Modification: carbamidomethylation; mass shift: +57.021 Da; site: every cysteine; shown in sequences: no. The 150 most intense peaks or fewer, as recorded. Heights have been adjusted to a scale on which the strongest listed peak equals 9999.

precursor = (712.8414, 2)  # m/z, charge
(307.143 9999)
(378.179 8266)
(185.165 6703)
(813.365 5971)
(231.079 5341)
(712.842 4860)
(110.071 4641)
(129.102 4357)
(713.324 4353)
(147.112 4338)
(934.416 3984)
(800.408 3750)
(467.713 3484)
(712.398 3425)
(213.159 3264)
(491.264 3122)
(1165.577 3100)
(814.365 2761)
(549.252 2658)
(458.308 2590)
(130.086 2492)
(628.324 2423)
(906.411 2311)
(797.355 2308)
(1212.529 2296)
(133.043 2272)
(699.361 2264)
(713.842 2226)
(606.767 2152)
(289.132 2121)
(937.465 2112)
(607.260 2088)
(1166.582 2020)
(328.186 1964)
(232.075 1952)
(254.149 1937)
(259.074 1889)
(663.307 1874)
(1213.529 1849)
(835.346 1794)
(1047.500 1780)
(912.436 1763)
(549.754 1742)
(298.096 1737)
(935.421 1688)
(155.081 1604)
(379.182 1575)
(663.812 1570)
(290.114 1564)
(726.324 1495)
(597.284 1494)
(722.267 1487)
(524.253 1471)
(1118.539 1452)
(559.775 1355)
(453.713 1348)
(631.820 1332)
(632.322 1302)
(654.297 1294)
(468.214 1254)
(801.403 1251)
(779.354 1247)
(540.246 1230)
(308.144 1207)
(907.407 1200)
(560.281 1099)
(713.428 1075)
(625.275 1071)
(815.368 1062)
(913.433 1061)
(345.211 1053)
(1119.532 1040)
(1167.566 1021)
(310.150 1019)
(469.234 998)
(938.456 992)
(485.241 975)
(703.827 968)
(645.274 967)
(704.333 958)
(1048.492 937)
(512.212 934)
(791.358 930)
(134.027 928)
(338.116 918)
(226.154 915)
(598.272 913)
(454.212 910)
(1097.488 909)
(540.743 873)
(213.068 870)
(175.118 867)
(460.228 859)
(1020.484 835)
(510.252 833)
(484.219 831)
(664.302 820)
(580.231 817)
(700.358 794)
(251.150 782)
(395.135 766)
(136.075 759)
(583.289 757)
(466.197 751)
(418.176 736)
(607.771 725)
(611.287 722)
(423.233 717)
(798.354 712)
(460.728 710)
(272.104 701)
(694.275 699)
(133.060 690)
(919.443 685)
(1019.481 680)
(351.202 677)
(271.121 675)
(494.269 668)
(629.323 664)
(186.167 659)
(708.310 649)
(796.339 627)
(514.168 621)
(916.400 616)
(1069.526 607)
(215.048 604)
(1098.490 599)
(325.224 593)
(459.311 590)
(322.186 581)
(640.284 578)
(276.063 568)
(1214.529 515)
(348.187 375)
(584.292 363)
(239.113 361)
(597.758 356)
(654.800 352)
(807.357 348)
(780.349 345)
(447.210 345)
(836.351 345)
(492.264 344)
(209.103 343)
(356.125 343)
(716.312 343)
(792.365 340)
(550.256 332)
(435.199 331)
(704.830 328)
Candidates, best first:
1) VIDCHTAHIACK | tentative
2) VLDCHTAHIACK | tentative
I/L variants: identical fragment masses.
Neutral mass: 1423.668 Da
Annotated peaks for the leading candidate:
110.071: imm H
129.102: y1-H2O
130.086: y1-NH3
133.043: imm C(cam)
147.112: y1
185.165: a2
186.167: a2 M+1
209.103: internal AH
213.159: b2
232.075: internal AC
239.113: internal HT
251.150: internal HI
276.063: internal DC
289.132: y2-H2O
290.114: y2-NH3
298.096: internal CH
307.143: y2
308.144: y2 M+1
310.150: internal HTA
322.186: internal AHI
328.186: b3
378.179: y3
379.182: y3 M+1
423.233: internal TAHI
447.210: internal HTAH
460.228: y8-H2O²⁺
460.728: y8-H2O²⁺ M+1
467.713: b8²⁺
468.214: b8²⁺ M+1
469.234: y8²⁺
491.264: y4
492.264: y4 M+1
514.168: internal DCHT
524.253: b9²⁺
540.246: y9-H2O²⁺
540.743: y9-H2O²⁺ M+1
549.252: y9²⁺
549.754: y9²⁺ M+1
550.256: y9²⁺ M+2
559.775: b10²⁺
560.281: b10²⁺ M+1
597.284: a5
597.758: y10-H2O²⁺
606.767: y10²⁺
607.260: b5-H2O
625.275: b5
628.324: y5
629.323: y5 M+1
654.297: y11-H2O²⁺
654.800: y11-H2O²⁺ M+1
663.307: y11²⁺
663.812: y11²⁺ M+1
699.361: y6
700.358: y6 M+1
703.827: precursor-H2O²⁺
704.333: precursor-H2O²⁺ M+1
704.830: precursor-H2O²⁺ M+2
708.310: b6-H2O
712.842: precursor²⁺
726.324: b6
779.354: b7-H2O
797.355: b7
798.354: b7 M+1
800.408: y7
916.400: b8-H2O
934.416: b8
935.421: b8 M+1
937.465: y8
1047.500: b9
1097.488: y9
1098.490: y9 M+1
1118.539: b10
1119.532: b10 M+1
1212.529: y10
1213.529: y10 M+1
1214.529: y10 M+2

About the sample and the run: Source organism: Homo sapiens. The sample: run type: fraction series; strain: MHCC97H; material: cells; health: hepatocellular carcinoma; method: Q Exactive, data-dependent LC-MS/MS. Fragmentation used: HCD.